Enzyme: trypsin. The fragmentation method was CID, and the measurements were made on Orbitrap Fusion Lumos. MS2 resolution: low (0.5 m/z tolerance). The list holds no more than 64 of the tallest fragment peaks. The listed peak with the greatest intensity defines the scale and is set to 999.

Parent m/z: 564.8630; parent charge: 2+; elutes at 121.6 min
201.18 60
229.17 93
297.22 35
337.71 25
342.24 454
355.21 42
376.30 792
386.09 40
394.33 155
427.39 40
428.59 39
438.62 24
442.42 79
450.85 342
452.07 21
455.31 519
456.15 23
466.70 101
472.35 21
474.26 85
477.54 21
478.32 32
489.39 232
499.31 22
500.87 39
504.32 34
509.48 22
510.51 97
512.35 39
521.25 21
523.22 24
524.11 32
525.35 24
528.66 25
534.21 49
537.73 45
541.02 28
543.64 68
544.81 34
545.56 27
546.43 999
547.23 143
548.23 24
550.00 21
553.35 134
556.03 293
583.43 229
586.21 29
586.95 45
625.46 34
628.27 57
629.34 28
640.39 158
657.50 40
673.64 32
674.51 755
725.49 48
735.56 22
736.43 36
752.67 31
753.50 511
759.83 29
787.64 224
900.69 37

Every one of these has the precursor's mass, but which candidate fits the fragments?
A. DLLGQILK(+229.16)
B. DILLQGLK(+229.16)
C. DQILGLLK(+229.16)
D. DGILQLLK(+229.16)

B. Series b and y, matched ions: 10 for A, 15 for B, 4 for C and 4 for D.

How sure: secure
Peak identities: y1 at 376.30, y2 at 489.39, y3 at 546.43, y4 at 674.51, y5 at 787.64, y5++ at 394.33, y6 at 900.69, y6++ at 450.85, b2 at 229.17, b3 at 342.24, b4 at 455.31, b5 at 583.43, b6 at 640.39, b7 at 753.50, y2-NH3 at 472.35, y4-NH3 at 657.50, b7-H2O at 735.56, b7-NH3 at 736.43, a2 at 201.18, a7 at 725.49, p-H2O++ at 556.03, b4 isotope at 456.15